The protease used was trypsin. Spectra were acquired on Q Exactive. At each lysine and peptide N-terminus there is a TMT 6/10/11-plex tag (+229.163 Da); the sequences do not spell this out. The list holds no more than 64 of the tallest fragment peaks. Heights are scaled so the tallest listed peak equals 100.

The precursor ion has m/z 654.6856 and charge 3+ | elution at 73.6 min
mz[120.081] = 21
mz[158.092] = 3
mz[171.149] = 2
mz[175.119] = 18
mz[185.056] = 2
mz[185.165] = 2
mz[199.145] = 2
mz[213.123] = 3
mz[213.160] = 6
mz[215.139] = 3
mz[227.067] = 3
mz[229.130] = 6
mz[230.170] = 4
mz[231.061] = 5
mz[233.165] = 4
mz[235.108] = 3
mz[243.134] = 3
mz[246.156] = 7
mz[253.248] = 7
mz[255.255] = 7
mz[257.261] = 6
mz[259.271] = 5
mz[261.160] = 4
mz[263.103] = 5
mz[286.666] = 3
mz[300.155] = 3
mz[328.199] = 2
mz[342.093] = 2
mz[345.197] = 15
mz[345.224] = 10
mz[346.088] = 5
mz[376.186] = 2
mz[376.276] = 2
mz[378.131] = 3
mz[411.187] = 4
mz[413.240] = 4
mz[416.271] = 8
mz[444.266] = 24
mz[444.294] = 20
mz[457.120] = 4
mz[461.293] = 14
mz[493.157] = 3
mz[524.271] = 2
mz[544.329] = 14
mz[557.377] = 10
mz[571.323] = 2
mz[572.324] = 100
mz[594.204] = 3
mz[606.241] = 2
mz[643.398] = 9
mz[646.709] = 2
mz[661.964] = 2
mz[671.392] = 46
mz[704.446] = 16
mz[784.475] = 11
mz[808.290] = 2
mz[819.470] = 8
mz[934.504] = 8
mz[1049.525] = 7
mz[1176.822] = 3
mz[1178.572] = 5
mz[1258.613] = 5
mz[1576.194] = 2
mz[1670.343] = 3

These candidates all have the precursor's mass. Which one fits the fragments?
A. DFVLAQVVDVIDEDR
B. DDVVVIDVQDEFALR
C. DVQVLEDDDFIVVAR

The answer is DVQVLEDDDFIVVAR, option C. How many b and y ions does each candidate match? 3 for A, 2 for B and 15 for C.

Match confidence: 0.99
Peak annotations: 572.324 (b3) | 671.392 (b4) | 444.266 (b2) | 120.081 (F immonium) | 444.294 (y4) | 175.119 (y1) | 704.446 (y6) | 345.197 (b1) | 544.329 (a3) | 784.475 (b5) | 557.377 (y5) | 345.224 (y3) | 643.398 (a4) | 934.504 (y8) | 416.271 (a2) | 819.470 (y7) | 1049.525 (y9) | 246.156 (y2) | 229.130 (y2-NH3) | 213.160 (internal-VL) | 263.103 (internal-DF) | 346.088 (internal-DDD) | 231.061 (internal-DD) | 1178.572 (y10) | 261.160 (internal-FI) | 233.165 (internal-FI-CO) | 230.170 (cleaved tag) | 158.092 (y1-NH3) | 235.108 (internal-DF-CO) | 493.157 (internal-DDDF) | 243.134 (internal-LE) | 378.131 (internal-DDF) | 215.139 (internal-LE-CO) | 376.186 (internal-DFI) | 199.145 (internal-VV) | 171.149 (internal-VV-CO) | 185.165 (internal-VL-CO) | 328.199 (y3-NH3)